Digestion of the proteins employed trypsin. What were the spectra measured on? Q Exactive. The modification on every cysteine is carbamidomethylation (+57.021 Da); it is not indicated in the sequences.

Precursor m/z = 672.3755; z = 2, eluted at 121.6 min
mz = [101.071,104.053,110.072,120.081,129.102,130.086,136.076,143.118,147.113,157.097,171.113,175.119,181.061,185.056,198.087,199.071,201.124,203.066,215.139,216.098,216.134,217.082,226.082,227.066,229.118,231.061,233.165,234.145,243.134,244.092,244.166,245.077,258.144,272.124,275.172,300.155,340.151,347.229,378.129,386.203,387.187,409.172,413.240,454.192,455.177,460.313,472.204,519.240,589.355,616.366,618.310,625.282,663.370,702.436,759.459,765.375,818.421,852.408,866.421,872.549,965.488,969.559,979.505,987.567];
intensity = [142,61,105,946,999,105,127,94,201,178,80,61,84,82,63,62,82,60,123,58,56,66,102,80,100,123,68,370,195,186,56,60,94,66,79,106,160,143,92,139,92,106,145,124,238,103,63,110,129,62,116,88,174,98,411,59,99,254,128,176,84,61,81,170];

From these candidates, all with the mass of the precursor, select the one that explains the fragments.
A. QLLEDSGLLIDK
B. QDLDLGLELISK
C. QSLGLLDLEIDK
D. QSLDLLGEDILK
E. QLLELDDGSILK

Answer: B, QDLDLGLELISK. In terms of matched b and y ions, the counts are 1 for A, 11 for B, 3 for C, 2 for D and 2 for E.

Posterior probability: 99%
Labelled peaks: 101.071 [a1], 129.102 [y1-H2O], 130.086 [y1-NH3], 147.113 [y1], 216.098 [a2], 216.134 [y2-H2O], 226.082 [b2-H2O], 227.066 [b2-NH3], 234.145 [y2], 244.092 [b2], 300.155 [GLE internal], 340.151 [b3-NH3], 347.229 [y3], 413.240 [LGLE internal], 454.192 [b4-H2O], 455.177 [b4-NH3], 460.313 [y4], 472.204 [b4], 589.355 [y5], 625.282 [b6-NH3], 663.370 [p-H2O(2+)], 702.436 [y6], 759.459 [y7], 866.421 [b8-H2O], 872.549 [y8], 969.559 [y9-H2O], 979.505 [b9-H2O], 987.567 [y9]
Probably mixed in: DDFLSFVDEQK (2+, m/z 671.81): 231.061 [b2], 275.172 [y2], 378.129 [b3], 519.240 [y4], 618.310 [y5], 765.375 [y6], 852.408 [y7], 965.488 [y8]